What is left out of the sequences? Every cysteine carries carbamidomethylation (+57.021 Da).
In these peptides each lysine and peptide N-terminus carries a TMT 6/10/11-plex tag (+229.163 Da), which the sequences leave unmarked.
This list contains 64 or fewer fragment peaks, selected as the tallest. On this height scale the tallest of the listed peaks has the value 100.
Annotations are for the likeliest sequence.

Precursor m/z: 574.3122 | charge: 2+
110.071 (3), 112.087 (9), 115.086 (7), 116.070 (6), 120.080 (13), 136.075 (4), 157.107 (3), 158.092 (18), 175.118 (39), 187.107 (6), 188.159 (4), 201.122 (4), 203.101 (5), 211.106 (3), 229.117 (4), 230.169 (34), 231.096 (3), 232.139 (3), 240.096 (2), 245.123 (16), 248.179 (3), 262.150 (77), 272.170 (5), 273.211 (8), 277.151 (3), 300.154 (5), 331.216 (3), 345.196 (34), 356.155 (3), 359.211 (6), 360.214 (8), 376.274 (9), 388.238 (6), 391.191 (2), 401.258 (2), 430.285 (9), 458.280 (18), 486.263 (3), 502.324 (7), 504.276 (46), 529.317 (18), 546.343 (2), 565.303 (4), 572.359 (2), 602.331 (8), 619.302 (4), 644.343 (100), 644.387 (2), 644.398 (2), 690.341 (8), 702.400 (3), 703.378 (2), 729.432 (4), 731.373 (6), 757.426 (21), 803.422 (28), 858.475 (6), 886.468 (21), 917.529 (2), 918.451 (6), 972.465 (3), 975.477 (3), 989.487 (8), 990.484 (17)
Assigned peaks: Imm-R-NH3 at 112.087, y1-H2O at 157.107, y1-NH3 at 158.092, y1 at 175.118, DL-CO internal at 201.122, DL internal at 229.117, intact tag at 230.169, y2-NH3 at 245.123, y2 at 262.150, IAD internal at 300.154, b1 at 345.196, y3 at 391.191, a2 at 430.285, b2 at 458.280, y4-H2O at 486.263, y4 at 504.276, b3 at 529.317, precursor-H2O^2 at 565.303, y5 at 619.302, b4 at 644.343, y6 at 690.341, a5 at 729.432, b5 at 757.426, y7 at 803.422, a6 at 858.475, b6 at 886.468
Putative IDs:
1. DIADLESR 99%
PTMs: only the fixed ones
Molecular formula: C45[13C]4H83N12[15N]O18
Calculated mass: 1146.6084 Da
Intensity explained: 74%
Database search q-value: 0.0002
Order not shown by the fragments: none

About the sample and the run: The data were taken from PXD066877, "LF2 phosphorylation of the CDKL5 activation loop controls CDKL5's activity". Derived from Chlamydomonas reinhardtii. Sample details: method: TMT 6-plex, Q Exactive Plus. Peptides were generated by digestion with trypsin. The technique used to fragment the peptides was HCD.